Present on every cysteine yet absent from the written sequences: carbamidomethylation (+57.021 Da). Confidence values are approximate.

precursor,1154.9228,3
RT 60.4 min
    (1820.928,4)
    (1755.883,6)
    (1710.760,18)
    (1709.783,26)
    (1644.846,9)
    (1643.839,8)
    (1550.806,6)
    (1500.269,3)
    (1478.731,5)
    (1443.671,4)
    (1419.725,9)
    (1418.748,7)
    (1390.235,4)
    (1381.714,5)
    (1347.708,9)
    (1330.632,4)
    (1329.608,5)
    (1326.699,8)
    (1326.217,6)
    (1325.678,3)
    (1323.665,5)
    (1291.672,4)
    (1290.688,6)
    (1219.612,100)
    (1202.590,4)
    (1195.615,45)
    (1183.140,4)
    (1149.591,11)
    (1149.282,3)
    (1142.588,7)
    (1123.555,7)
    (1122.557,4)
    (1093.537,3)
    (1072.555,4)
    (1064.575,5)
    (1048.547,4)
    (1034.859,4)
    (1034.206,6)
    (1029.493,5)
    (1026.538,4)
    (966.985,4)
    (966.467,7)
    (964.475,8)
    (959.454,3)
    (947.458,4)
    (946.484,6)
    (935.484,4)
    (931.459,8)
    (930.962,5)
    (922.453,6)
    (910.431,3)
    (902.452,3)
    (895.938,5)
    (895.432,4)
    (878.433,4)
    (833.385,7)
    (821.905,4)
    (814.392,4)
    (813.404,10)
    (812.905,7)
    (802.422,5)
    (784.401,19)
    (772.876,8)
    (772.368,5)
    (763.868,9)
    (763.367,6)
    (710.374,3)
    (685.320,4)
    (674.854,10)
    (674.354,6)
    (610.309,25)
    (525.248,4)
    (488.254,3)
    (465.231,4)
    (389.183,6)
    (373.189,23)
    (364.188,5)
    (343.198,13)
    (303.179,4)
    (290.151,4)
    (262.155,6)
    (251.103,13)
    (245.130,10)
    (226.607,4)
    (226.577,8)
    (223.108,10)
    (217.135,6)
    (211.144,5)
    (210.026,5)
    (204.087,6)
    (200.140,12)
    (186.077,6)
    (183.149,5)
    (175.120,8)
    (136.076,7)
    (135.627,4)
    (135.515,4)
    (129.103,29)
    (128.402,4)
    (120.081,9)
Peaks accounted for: [(175.120, "y1+ +R"), (262.155, "y2+ +S"), (1122.557, "y10+"), (1219.612, "y11+ +P"), (610.309, "y11++"), (1347.708, "y12+ +K"), (674.354, "y12++"), (1418.748, "y13+ +A"), (1325.678, "y25++"), (251.103, "b2+ +SY"), (364.188, "b3+ +I"), (465.231, "b4+ +T"), (685.320, "b6+ +GY"), (1329.608, "b12+"), (772.368, "b14++ +IT"), (821.905, "b15++ +V"), (895.432, "b16++ +F"), (930.962, "b17++ +A"), (966.467, "b18++ +A"), (1644.846, "b31++"), (1202.590, "y11-NH3+"), (763.367, "b14-H2O++"), (763.868, "b14-NH3++"), (812.905, "b15-H2O++"), (813.404, "b15-NH3++"), (922.453, "b17-NH3++"), (1500.269, "b28-NH3++"), (223.108, "a2+"), (290.151, "int. FAA"), (120.081, "Imm-F"), (136.076, "Imm-Y"), (772.876, "b14++ isotope"), (895.938, "b16++ isotope"), (931.459, "b17++ isotope")]
Leading candidate: SYITGYQASKDDITVFAALAKPPTSQYVNASR
Probability correct: 99%
Competing matches: none in contention
Molecular formula: C155H240N40O50
Error: -0.0 ppm
Share of listed intensity explained: 40%
Bonds covered: 17 of 31
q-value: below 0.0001
Observed mass: 3461.747 Da
Order not fixed by the main ion series: S1-Y2, G5-Y6, A8-D12, I13-T14, P23-A30

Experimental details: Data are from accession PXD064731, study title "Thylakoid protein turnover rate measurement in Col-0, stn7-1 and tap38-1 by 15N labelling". Organism of origin: Arabidopsis thaliana. Experimental condition: strain: Col-0; genotype: wild type; treatment: 15N metabolic labelling. Enzyme used for proteolysis: trypsin. The peptide ions were fragmented by HCD; the mass spectrometer was Orbitrap Exploris 240.